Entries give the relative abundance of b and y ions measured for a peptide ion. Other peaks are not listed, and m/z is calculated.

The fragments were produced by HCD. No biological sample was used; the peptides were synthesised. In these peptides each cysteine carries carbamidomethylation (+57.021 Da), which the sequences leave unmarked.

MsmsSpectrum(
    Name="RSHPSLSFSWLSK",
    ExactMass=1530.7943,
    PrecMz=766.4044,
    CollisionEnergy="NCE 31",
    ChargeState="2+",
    masses=np.array([147.11, 234.14, 347.23, 381.20, 456.74, 478.25, 500.25, 533.31, 593.29, 620.34, 649.84, 678.37, 693.35, 765.40, 767.41, 854.44, 912.47, 999.50, 1151.61, 1185.58, 1298.66, 1385.70]),
    heights=np.array([36, 100, 42, 37, 10, 7, 45, 9, 24, 14, 17, 11, 25, 10, 7, 11, 18, 51, 18, 52, 49, 13]),
    ion=["y1", "y2", "y3", "b3", "b8(2+)", "b4", "b9(2+)", "y4", "b10(2+)", "y5", "b11(2+)", "b6", "b12(2+)", "b7", "y6", "y7", "b8", "b9", "y10", "b10", "b11", "b12"]
)

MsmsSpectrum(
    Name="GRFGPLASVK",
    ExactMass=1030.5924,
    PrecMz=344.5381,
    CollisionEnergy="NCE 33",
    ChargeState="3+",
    masses=np.array([147.11, 181.10, 202.63, 209.61, 214.13, 246.18, 258.14, 307.70, 333.21, 361.20, 404.25, 418.22, 515.27, 517.33, 614.39, 628.36]),
    heights=np.array([39, 1, 1, 1, 10, 15, 15, 1, 23, 7, 37, 100, 3, 10, 1, 7]),
    ion=["y1", "b3(2+)", "y4(2+)", "b4(2+)", "b2", "y2", "b5(2+)", "y6(2+)", "y3", "b3", "y4", "b4", "b5", "y5", "y6", "b6"]
)

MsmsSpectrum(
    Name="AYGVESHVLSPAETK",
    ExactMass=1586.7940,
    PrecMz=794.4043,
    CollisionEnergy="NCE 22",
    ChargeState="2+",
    masses=np.array([147.11, 248.16, 292.13, 520.24, 545.29, 632.33, 648.84, 670.83, 677.35, 744.33, 745.41, 758.89, 843.40, 844.48, 956.48, 981.54, 1043.52, 1068.57, 1197.61, 1340.65]),
    heights=np.array([42, 100, 33, 37, 88, 59, 28, 31, 93, 47, 99, 31, 85, 66, 45, 30, 52, 42, 44, 63]),
    ion=["y1", "y2", "b3", "b5", "y5", "y6", "y12(2+)", "b13(2+)", "y13(2+)", "b7", "y7", "y14(2+)", "b8", "y8", "b9", "y9", "b10", "y10", "y11", "b13"]
)

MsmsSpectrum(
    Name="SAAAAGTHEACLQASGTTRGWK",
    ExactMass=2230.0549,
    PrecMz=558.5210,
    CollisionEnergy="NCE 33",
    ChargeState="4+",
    masses=np.array([147.11, 159.08, 230.11, 301.15, 403.22, 446.74, 482.25, 546.28, 567.94, 620.63, 644.31, 667.99, 691.67, 718.36, 748.41, 782.88, 805.43, 851.41, 892.46, 930.44, 963.50, 965.96, 1091.56]),
    heights=np.array([46, 100, 37, 7, 8, 21, 17, 6, 15, 18, 43, 33, 45, 15, 7, 12, 30, 13, 52, 11, 45, 10, 11]),
    ion=["y1", "b2", "b3", "b4", "y7(2+)", "y8(2+)", "y9(2+)", "y10(2+)", "y15(3+)", "y17(3+)", "y18(3+)", "y19(3+)", "y20(3+)", "y13(2+)", "y6", "y14(2+)", "y7", "y15(2+)", "y8", "y17(2+)", "y9", "y18(2+)", "y10"]
)

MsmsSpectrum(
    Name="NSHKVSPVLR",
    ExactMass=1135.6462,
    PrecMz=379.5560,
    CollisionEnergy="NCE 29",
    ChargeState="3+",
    masses=np.array([175.12, 202.08, 242.67, 283.66, 286.18, 288.20, 327.17, 339.14, 375.70, 387.27, 399.76, 467.24, 468.29, 484.32, 511.81, 566.30, 571.36, 653.34, 670.42, 798.52]),
    heights=np.array([35, 3, 54, 1, 5, 47, 1, 6, 1, 50, 3, 7, 14, 100, 6, 3, 47, 4, 31, 14]),
    ion=["y1", "b2", "y4(2+)", "b5(2+)", "y5(2+)", "y2", "b6(2+)", "b3", "b7(2+)", "y3", "y7(2+)", "b4", "y8(2+)", "y4", "y9(2+)", "b5", "y5", "b6", "y6", "y7"]
)

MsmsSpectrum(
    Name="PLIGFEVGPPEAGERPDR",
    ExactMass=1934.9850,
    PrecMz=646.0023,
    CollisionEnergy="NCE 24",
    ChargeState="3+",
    masses=np.array([175.12, 211.14, 324.23, 381.25, 400.70, 528.32, 562.28, 590.79, 640.32, 657.36, 704.84, 756.43, 778.38, 806.89, 863.43, 919.97]),
    heights=np.array([10, 67, 19, 11, 9, 8, 21, 56, 54, 15, 38, 11, 35, 100, 95, 10]),
    ion=["y1", "b2", "b3", "b4", "y7(2+)", "b5", "y10(2+)", "y11(2+)", "y12(2+)", "b6", "y13(2+)", "b7", "y14(2+)", "y15(2+)", "y16(2+)", "y17(2+)"]
)

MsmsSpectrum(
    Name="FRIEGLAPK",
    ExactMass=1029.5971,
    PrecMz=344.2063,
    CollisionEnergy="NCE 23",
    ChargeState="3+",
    masses=np.array([122.59, 147.11, 152.59, 158.10, 209.13, 214.65, 243.16, 244.17, 273.66, 302.17, 304.18, 315.20, 358.71, 417.26, 428.29, 442.27, 485.31, 546.30, 603.32, 614.35, 716.41, 727.43, 787.45]),
    heights=np.array([1, 21, 2, 6, 2, 6, 3, 100, 10, 3, 42, 89, 2, 25, 10, 29, 52, 20, 93, 10, 28, 1, 4]),
    ion=["y2(2+)", "y1", "b2(2+)", "y3(2+)", "b3(2+)", "y4(2+)", "y5(2+)", "y2", "b4(2+)", "b5(2+)", "b2", "y3", "b6(2+)", "b3", "y4", "y8(2+)", "y5", "b4", "b5", "y6", "b6", "y7", "b7"]
)

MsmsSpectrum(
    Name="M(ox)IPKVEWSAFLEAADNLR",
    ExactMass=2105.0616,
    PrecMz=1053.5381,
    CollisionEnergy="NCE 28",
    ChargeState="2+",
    masses=np.array([175.12, 261.13, 402.25, 585.34, 659.35, 714.39, 788.39, 900.46, 901.47, 909.94, 923.48, 1048.54, 1058.53, 1119.58, 1206.61, 1392.69, 1521.73, 1620.80, 1845.95]),
    heights=np.array([5, 4, 6, 7, 6, 2, 5, 6, 7, 4, 100, 7, 2, 6, 11, 9, 10, 4, 2]),
    ion=["y1", "b2", "y3", "b5", "y6", "b6", "y7", "b7", "y8", "b16(2+)", "y16(2+)", "y9", "b9", "y10", "y11", "y12", "y13", "y14", "y16"]
)